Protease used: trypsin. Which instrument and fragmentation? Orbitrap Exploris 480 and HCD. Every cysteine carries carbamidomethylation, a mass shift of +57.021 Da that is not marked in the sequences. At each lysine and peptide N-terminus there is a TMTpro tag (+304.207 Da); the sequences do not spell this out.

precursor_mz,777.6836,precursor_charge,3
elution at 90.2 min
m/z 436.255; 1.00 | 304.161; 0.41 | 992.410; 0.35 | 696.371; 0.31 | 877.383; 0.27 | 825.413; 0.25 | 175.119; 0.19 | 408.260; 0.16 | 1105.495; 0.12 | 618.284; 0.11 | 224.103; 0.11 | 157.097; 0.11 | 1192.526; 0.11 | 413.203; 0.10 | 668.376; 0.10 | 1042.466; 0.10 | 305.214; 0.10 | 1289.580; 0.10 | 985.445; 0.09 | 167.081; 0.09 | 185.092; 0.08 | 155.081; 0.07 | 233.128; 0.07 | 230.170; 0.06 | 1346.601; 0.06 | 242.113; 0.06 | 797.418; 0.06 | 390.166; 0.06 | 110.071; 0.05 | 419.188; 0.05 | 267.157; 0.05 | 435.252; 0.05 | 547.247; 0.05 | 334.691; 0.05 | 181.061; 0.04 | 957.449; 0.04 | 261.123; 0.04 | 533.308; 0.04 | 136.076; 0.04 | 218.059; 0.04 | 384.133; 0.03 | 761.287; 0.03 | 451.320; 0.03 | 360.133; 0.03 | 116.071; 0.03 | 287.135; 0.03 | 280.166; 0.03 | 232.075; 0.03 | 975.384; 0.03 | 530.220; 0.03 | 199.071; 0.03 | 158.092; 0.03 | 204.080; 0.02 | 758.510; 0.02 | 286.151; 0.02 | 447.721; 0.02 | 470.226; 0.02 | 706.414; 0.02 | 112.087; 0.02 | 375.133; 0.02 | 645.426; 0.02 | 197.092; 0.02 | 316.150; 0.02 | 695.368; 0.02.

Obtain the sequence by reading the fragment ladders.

The 3+ precursor ion, m/z 777.6836, has neutral mass 2330.029 Da.

y ions, from the C-terminus, starting at water plus a proton (19.018):
y1 175.119: +156.101 = R
y2 304.161: +129.042 = E
y3 419.188: +115.027 = D
y4 547.247: +128.059 = Q
y5 618.284: +71.037 = A
y7 877.383: +259.099 = a gap that may be C(+57.02) + V, or M + Q (this step gives no order)
y8 992.410: +115.027 = D
y9 1105.495: +113.085 = L/I
y10 1192.526: +87.031 = S
y11 1289.580: +97.054 = P
y12 1346.601: +57.021 = G
The last y ion falls 984.44 short of MH+, which corresponds to a gap (residues unknown)

b series, reading in from the N-terminus, initial value a proton (1.007):
b1 436.255: +435.248 = M with the terminal +304.21
b2 533.308: +97.053 = P
b3 696.371: +163.063 = Y
b4 825.413: +129.042 = E
b5 985.445: +160.032 = C(+57.02)
b6 1042.466: +57.021 = G

So far the sequence reads MPYECGPSLD[gap 259.099]AQDER, with masses in place of the unread parts. Any L could be I.

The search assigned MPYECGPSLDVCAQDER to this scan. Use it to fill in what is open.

259.099 = VC(cam) (calculated 259.099)
Its calculated mass is 2330.030 Da, and the precursor gives 2330.029.

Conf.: 99%
Annotated peaks: R-NH3 immonium (112.09), Y immonium (136.08), int. GP (155.08), int. PS-CO (157.10), y1-NH3 (158.09), int. PS-H2O (167.08), y1 (175.12), int. PS (185.09), int. CA-CO (204.08), int. CG (218.06), int. GPS-H2O (224.10), int. CA (232.08), int. PY-CO (233.13), int. GPS (242.11), int. PY (261.12), y2-H2O (286.15), y2-NH3 (287.14), y2 (304.16), intact tag (305.21), int. SLD (316.15), int. CAQ (360.13), int. DVC (375.13), int. PYE (390.17), a1 (408.26), int. PSLD (413.20), y3 (419.19), b1 (436.26), y4-NH3 (530.22), b2 (533.31), y4 (547.25), y5 (618.28), a3 (668.38), b3 (696.37), y6-NH3 (761.29), a4 (797.42), b4 (825.41), y7 (877.38), a5 (957.45), y8-NH3 (975.38), b5 (985.45), y8 (992.41), b6 (1042.47), y9 (1105.50), y10 (1192.53), y11 (1289.58), y12 (1346.60)